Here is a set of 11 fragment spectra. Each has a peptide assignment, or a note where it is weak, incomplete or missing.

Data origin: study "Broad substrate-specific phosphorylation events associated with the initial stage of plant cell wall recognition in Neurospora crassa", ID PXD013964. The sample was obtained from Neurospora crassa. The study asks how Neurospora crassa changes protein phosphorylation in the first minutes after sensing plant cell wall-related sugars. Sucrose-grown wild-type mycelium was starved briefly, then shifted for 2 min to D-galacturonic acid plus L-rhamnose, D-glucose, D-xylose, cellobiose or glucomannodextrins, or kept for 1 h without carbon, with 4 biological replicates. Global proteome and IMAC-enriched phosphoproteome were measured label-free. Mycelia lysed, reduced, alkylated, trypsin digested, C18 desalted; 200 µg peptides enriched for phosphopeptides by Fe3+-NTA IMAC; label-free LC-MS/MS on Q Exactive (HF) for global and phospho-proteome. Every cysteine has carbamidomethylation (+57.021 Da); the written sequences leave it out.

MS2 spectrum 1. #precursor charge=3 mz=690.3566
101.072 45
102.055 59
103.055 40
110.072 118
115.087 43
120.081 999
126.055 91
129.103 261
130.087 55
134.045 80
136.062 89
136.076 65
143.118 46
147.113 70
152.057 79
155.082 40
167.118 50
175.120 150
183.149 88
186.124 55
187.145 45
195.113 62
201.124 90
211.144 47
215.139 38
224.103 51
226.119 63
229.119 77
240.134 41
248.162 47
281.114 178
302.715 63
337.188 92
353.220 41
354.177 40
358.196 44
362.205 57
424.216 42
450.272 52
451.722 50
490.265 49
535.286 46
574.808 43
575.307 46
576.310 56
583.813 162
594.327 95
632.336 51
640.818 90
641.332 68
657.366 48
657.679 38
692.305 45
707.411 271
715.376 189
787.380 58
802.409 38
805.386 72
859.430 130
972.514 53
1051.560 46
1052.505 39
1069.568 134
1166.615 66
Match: none found
Measured neutral mass: 2068.048 Da

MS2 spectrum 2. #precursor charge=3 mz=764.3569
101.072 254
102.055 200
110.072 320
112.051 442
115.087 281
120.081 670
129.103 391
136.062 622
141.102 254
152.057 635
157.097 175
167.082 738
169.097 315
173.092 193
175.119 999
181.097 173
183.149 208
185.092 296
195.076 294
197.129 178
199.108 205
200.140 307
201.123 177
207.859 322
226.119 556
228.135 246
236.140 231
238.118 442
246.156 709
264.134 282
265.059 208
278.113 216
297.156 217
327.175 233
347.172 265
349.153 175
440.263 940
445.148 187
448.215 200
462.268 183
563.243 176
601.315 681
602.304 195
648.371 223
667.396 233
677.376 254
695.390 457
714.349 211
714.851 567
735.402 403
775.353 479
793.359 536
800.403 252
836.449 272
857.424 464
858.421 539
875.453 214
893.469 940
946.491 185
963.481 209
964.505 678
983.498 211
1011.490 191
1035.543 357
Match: not identified
Measured neutral mass: 2290.049 Da

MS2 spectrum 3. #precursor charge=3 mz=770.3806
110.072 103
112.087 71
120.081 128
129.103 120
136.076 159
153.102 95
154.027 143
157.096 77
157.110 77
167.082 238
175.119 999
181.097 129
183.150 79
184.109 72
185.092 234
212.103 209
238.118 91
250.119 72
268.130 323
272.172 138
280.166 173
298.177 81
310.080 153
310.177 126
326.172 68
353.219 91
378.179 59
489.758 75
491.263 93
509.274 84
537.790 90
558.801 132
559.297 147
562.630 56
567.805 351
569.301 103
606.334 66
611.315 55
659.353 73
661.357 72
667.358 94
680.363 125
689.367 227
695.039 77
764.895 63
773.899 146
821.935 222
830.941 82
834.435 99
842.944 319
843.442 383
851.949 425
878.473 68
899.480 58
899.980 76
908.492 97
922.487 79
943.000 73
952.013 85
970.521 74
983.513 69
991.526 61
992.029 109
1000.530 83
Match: unassigned
Measured neutral mass: 2308.120 Da

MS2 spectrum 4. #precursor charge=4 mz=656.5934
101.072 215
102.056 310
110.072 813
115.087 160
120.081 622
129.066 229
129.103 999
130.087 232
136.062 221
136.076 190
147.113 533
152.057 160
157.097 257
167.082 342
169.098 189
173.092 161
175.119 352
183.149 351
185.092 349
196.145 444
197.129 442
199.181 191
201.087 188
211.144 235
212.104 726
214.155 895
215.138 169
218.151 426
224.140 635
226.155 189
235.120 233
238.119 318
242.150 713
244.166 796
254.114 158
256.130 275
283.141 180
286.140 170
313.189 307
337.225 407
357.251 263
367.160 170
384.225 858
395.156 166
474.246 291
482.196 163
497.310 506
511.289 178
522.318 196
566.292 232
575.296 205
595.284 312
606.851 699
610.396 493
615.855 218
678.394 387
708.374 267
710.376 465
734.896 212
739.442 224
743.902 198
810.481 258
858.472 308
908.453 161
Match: not identified
Measured neutral mass: 2622.344 Da

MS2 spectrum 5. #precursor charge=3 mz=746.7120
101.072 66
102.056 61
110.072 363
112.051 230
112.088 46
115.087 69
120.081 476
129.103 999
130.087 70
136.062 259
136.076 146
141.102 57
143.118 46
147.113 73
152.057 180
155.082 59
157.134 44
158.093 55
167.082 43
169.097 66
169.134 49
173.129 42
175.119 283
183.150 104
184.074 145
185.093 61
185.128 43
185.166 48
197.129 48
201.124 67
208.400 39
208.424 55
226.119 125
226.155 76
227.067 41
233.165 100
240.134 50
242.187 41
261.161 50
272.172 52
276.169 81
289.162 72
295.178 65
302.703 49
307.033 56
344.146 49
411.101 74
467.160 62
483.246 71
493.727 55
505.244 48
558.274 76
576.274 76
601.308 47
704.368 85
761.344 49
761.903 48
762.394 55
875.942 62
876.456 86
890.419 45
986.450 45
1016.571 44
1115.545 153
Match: IFKPMS(ph)PKLPGAADKASENR picked at isotope +1 [99%]
Calculated monoisotopic mass: 2236.1075 Da | Bonds covered: 6 of 19 | Measured neutral mass: 2237.114 Da (M+1 peak)
Fragment annotation: 175.119 is y1, 289.162 is y2, 576.274 is y5, 704.368 is y6, 1115.545 is y11, 558.274 is y11^2+, 261.161 is b2, 158.093 is y1-NH3, 761.903 is y15-H3PO4^2+, 875.942 is y17-H3PO4^2+, 601.308 is b10-H2O^2+, 233.165 is a2, 226.119 is int. PGA, 102.056 is imm. E, 112.088 is imm. R-NH3, 120.081 is imm. F, 762.394 is y15-H3PO4^2+ iso1, 876.456 is y17-H3PO4^2+ iso1

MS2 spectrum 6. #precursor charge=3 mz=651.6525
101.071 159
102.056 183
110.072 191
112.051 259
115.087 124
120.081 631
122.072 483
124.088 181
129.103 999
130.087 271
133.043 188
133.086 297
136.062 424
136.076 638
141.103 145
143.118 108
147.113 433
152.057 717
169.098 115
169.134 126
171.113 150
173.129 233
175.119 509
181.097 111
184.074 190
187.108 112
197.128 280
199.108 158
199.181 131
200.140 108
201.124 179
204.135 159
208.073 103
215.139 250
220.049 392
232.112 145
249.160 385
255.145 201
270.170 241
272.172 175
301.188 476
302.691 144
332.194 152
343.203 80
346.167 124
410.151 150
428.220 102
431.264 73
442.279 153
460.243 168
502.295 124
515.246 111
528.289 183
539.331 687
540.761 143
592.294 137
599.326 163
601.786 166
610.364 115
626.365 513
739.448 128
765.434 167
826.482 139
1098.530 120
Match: KLS(ph)RDDSASSSLSPVAPR [40%]; else KLSRDDS(ph)ASSSLSPVAPR [40%]; else KLSRDDSASS(ph)SLSPVAPR [10%]; else KLSRDDSAS(ph)SSLSPVAPR [10%]
Measured neutral mass: 1951.936 Da
Fragment annotation (first sequence): 175.119 is y1, 272.172 is y2, 442.279 is y4, 539.331 is y5, 270.170 is y5^2+, 626.365 is y6, 739.448 is y7, 826.482 is y8, 255.145 is y2-NH3, 428.220 is b8-H3PO4^2+

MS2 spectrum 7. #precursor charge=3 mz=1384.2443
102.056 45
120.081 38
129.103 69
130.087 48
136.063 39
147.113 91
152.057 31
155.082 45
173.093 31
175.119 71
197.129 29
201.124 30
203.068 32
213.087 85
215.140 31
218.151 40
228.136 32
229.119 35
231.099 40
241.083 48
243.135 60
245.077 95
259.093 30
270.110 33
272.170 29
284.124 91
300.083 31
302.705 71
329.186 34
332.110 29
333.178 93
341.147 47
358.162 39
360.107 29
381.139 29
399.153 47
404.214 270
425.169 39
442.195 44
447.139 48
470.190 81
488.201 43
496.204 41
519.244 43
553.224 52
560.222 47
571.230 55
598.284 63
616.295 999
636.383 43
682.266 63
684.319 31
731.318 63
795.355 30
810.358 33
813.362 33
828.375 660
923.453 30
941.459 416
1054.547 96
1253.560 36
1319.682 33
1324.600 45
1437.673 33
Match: no peptide assigned
Measured neutral mass: 4149.711 Da

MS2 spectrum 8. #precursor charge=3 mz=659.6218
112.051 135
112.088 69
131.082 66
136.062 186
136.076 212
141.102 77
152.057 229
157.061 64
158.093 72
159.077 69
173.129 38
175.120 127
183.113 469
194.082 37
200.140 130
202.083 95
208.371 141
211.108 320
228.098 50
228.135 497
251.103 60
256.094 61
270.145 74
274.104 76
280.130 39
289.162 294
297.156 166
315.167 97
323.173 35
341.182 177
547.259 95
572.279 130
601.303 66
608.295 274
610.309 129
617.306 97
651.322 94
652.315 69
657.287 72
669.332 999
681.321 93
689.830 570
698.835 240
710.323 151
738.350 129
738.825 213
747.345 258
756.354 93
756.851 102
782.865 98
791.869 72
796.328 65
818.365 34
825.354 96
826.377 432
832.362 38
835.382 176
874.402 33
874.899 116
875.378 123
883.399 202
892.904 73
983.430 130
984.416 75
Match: LNSADYGYTRS(ph)PPGEGGR [85%]; else LNSADYGYT(ph)RSPPGEGGR [15%]
Calculated monoisotopic mass: 1975.8425 Da | Bonds covered: 9 of 17 | Measured neutral mass: 1975.844 Da
Fragment annotation (first sequence): 175.120 is y1, 289.162 is y3, 572.279 is y6, 669.332 is y7, 657.287 is y12^2+, 738.825 is y13^2+, 796.328 is y14^2+, 875.378 is y16^2+, 228.135 is b2, 315.167 is b3, 158.093 is y1-NH3, 651.322 is y7-H2O, 652.315 is y7-NH3, 738.350 is y8-H3PO4, 608.295 is y12-H3PO4^2+, 689.830 is y13-H3PO4^2+, 747.345 is y14-H3PO4^2+, 782.865 is y15-H3PO4^2+, 826.377 is y16-H3PO4^2+, 883.399 is y17-H3PO4^2+, 211.108 is b2-NH3, 297.156 is b3-H2O, 200.140 is a2, 131.082 is int. SA-CO, 159.077 is int. SA, 202.083 is int. NS, 256.094 is int. SAD-H2O, 274.104 is int. SAD, 112.088 is imm. R-NH3, 136.076 is imm. Y

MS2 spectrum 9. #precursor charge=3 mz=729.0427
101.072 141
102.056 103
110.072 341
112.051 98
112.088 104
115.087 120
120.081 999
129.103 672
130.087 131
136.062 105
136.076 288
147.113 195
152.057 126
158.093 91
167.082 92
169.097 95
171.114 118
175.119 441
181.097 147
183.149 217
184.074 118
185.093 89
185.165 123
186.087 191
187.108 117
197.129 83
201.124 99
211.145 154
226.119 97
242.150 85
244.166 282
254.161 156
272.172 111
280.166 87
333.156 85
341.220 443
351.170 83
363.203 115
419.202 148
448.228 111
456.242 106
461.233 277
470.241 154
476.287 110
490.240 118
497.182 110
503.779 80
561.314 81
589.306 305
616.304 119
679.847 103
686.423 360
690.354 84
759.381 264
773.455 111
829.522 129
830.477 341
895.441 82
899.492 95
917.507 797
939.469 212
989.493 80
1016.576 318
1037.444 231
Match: no peptide assigned
Measured neutral mass: 2184.106 Da

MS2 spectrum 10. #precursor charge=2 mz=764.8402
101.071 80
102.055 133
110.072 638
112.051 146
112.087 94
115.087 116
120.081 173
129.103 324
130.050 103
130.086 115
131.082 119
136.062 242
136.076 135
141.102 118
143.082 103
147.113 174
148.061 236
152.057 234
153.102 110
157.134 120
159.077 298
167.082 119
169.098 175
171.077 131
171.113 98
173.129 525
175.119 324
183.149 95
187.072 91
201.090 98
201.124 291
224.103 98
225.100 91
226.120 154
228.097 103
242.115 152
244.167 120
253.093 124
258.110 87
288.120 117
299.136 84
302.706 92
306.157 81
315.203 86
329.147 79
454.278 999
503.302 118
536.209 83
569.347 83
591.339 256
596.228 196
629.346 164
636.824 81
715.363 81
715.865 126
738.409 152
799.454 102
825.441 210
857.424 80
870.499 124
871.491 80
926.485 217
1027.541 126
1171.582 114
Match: ASTGSTTSFHPLS(ph)R [99%]
Calculated monoisotopic mass: 1527.6719 Da | Bonds covered: 2 of 13 | Measured neutral mass: 1527.666 Da
Fragment annotation: 175.119 is y1, 159.077 is b2, 454.278 is y4-H3PO4, 591.339 is y5-H3PO4, 738.409 is y6-H3PO4, 825.441 is y7-H3PO4, 926.485 is y8-H3PO4, 1027.541 is y9-H3PO4, 1171.582 is y11-H3PO4, 636.824 is y12-H3PO4^2+, 242.115 is b3-H2O, 299.136 is b4-H2O, 131.082 is a2, 715.865 is precursor-H3PO4^2+, 110.072 is imm. H, 112.087 is imm. R-NH3, 120.081 is imm. F

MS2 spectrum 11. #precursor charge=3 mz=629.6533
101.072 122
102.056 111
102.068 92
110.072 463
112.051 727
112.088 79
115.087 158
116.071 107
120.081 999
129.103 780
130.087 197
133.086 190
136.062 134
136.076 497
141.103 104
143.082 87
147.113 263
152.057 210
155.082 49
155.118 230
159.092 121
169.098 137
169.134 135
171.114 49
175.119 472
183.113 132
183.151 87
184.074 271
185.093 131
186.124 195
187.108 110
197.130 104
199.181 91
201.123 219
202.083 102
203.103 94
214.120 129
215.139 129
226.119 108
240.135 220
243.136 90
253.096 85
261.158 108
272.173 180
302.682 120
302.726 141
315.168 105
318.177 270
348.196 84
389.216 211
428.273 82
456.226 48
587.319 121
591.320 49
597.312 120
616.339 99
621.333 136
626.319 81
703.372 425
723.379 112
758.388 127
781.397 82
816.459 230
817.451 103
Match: unassigned
Measured neutral mass: 1885.938 Da